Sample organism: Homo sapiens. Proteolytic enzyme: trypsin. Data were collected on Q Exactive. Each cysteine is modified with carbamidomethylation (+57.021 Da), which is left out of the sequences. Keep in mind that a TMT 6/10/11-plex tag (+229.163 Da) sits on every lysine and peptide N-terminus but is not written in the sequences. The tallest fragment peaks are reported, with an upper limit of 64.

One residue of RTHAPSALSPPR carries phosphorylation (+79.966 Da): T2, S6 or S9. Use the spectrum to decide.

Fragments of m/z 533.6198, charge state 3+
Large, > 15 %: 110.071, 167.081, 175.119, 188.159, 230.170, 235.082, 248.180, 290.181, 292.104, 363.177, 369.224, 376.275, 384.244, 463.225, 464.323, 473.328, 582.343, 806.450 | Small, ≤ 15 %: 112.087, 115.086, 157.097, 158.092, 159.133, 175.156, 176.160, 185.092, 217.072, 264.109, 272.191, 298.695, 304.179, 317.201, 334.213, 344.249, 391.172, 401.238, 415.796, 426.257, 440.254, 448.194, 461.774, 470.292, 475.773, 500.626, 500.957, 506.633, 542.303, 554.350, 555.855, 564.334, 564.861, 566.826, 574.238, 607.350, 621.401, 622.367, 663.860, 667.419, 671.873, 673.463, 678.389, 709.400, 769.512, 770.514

S9 bears the modification, and the peptide is RTHAPSALS[Phospho]PPR. Ion evidence (b(6)^2+ at 440.254 and b(7)^2+ at 475.773) fits S9, not S6. Checked against b(6)^2+ at 440.254 and b(7)^2+ at 475.773: S9 fits, no fit for T2.

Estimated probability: 99%
Matched peaks:
m/z 110.071: immonium H
m/z 112.087: immonium R-NH3
m/z 158.092: y(1)-NH3
m/z 175.119: y(1)
m/z 230.170: whole tag
m/z 304.179: b(3)-NH3^2+
m/z 369.224: y(3)
m/z 440.254: b(6)^2+
m/z 470.292: b(2)-NH3
m/z 475.773: b(7)^2+
m/z 500.957: precursor-H3PO4^3+
m/z 566.826: b(9)-H3PO4^2+
m/z 607.350: b(3)-NH3
m/z 622.367: y(6)-H3PO4
m/z 678.389: b(4)-NH3
m/z 709.400: y(7)-H3PO4
m/z 806.450: y(8)-H3PO4